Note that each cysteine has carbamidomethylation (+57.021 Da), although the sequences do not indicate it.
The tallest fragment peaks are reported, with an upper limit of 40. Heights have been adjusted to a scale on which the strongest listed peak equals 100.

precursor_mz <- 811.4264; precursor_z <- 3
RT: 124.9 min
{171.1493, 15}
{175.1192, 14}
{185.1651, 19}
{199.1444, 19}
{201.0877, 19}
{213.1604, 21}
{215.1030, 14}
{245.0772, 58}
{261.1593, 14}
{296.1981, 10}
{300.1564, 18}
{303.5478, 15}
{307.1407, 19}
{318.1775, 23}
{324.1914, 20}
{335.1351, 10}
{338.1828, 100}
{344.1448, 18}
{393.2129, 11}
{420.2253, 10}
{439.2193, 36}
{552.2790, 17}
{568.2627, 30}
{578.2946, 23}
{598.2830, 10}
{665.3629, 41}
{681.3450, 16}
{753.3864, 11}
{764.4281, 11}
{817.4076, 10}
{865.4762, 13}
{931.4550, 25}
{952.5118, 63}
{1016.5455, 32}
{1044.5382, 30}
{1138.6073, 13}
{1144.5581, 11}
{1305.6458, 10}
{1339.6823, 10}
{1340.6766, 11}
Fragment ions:
* 175.1192 = y1
* 338.1828 = y2
* 552.2790 = y4
* 665.3629 = y5
* 764.4281 = y6
* 865.4762 = y7
* 952.5118 = y8
* 1138.6073 = y10
* 1339.6823 = y12
* 324.1914 = b3
* 439.2193 = b4
* 568.2627 = b5
* 681.3450 = b6
* 296.1981 = a3
* 185.1651 = int. LV-CO
* 201.0877 = int. AE
* 213.1604 = int. LV
* 215.1030 = int. VD
* 245.0772 = int. DE
* 300.1564 = int. AEV
* 344.1448 = int. VDE
* 1340.6766 = y12 isotope
Match: (-17.03)-QLVDEIAEVLSNSVSTVIVDYR
Chance of being right: 0.99
PTMs: cyclisation to pyroglutamate on the N-terminus
Formula: C107H174N26O38
Calculated monoisotopic mass: 2431.2482 Da
Precursor mass error: +3.8 ppm
Matched intensity: 66%
Cleavages seen: 13 of 21

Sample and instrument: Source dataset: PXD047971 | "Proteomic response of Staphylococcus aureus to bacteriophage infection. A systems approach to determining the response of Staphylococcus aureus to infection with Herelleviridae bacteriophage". The sample was sourced from Staphylococcus aureus. Conditions of this sample: strain: SA191REV (sequence type 239); material: cells; medium: LB. Proteolysis was carried out with trypsin. Instrument | Q Exactive HF.